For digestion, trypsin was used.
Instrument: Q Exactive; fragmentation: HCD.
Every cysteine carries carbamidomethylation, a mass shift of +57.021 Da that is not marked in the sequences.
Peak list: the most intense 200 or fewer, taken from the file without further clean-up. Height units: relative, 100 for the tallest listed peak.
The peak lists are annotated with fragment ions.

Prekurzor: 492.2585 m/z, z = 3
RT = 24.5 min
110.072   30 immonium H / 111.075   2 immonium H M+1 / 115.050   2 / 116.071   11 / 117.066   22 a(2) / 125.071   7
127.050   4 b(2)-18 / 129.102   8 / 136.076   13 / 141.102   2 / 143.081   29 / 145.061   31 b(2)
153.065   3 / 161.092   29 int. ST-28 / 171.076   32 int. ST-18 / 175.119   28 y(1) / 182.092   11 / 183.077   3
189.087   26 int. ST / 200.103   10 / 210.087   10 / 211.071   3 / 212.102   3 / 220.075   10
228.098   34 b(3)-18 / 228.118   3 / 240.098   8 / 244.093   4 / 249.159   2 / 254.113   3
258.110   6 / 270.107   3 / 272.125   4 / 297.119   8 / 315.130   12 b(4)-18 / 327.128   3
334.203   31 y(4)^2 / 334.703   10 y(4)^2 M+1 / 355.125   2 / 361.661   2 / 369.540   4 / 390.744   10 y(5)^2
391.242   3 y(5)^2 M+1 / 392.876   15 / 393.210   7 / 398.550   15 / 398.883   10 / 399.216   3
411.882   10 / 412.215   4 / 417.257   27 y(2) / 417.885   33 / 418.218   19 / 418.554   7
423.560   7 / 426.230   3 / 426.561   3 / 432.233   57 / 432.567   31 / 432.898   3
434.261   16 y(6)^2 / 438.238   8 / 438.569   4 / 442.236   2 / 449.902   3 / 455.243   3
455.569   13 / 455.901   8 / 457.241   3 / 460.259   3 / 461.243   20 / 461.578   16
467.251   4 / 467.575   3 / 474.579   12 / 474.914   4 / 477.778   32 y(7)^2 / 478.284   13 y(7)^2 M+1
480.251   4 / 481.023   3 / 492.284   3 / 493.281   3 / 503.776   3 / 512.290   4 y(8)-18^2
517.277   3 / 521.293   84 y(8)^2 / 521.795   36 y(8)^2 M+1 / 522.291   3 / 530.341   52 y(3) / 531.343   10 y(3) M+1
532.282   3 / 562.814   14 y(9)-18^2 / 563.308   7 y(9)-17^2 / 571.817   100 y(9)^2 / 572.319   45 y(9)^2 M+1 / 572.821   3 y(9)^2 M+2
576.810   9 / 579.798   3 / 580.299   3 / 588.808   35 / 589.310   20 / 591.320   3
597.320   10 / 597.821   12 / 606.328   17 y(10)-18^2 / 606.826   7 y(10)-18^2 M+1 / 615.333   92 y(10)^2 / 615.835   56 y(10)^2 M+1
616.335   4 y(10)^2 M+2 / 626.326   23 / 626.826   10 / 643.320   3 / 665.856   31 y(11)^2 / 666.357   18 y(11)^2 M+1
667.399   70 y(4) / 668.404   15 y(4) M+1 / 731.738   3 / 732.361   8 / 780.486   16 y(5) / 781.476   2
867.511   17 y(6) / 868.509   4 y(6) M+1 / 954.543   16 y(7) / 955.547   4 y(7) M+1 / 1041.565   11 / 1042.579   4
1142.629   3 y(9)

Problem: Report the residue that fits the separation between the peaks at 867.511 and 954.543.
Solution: Gap 87.032: serine (S), residue mass 87.032.

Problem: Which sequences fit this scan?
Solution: GSTSTSSSLHLK[+114.0429]R (confident)